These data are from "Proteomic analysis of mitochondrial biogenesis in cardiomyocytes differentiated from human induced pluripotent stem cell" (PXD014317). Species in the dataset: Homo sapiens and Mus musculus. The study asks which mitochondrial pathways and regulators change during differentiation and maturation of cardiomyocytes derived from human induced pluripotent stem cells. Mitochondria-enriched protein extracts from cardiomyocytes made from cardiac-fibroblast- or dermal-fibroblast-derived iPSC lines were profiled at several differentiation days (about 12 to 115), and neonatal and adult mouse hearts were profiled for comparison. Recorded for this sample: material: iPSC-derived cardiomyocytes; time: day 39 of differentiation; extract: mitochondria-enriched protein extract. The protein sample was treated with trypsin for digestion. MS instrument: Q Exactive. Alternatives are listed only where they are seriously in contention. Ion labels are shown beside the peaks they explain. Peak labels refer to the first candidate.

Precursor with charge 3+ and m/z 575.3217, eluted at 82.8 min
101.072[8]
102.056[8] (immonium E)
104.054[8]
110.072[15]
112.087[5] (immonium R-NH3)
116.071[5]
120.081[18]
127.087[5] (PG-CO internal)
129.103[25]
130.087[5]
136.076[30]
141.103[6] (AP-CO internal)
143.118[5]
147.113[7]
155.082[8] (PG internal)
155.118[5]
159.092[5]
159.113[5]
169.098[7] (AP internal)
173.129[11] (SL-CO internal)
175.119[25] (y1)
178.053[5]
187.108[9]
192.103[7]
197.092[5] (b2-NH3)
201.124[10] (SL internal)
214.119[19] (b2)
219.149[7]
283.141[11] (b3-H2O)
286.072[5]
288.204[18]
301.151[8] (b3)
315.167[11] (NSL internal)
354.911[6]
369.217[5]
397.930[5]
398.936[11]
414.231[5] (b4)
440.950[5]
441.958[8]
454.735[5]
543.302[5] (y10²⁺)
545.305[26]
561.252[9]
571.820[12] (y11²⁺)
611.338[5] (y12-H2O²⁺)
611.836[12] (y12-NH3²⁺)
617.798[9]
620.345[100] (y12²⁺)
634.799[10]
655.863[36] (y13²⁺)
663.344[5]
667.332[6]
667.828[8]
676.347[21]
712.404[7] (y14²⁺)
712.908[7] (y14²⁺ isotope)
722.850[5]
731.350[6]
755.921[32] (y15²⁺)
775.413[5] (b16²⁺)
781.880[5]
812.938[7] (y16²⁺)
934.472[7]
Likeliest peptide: VNSLAPGPISGTEGLRR (0.99)
Mods: none
Bond coverage: 8 of 16
Protein match: Peroxisomal 2,4-dienoyl-CoA reductase [(3E)-enoyl-CoA-producing] (DECR2, Q9NUI1)
Precursor neutral mass: 1722.943 Da
Residues whose order the peaks leave open: P8-R16